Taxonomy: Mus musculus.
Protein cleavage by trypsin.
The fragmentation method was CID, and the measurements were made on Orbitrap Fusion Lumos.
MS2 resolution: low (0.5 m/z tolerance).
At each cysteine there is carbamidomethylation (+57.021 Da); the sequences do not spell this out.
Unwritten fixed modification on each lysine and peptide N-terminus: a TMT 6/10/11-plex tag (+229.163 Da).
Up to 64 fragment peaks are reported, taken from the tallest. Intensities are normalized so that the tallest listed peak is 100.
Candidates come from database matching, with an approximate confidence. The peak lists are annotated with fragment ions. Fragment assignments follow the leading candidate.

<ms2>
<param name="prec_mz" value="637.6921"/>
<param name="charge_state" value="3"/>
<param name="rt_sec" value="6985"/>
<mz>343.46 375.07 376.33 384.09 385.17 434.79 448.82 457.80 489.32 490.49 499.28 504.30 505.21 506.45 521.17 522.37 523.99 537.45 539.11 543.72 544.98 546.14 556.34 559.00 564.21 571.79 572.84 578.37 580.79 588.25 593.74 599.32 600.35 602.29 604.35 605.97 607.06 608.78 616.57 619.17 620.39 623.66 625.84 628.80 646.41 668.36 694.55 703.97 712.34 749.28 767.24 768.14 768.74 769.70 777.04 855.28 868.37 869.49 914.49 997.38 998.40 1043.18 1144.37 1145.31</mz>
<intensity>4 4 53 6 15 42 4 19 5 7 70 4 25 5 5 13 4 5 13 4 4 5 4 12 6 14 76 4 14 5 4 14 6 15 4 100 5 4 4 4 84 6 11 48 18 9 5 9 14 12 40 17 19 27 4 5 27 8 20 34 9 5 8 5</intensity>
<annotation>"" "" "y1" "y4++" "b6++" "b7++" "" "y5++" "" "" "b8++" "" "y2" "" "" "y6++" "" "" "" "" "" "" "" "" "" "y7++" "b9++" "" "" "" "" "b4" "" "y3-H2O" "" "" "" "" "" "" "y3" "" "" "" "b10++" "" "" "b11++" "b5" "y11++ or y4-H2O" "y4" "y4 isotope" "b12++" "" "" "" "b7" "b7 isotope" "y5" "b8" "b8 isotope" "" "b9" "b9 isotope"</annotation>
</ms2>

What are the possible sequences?
LAGQLGVEFFDEK
P(correct): 99%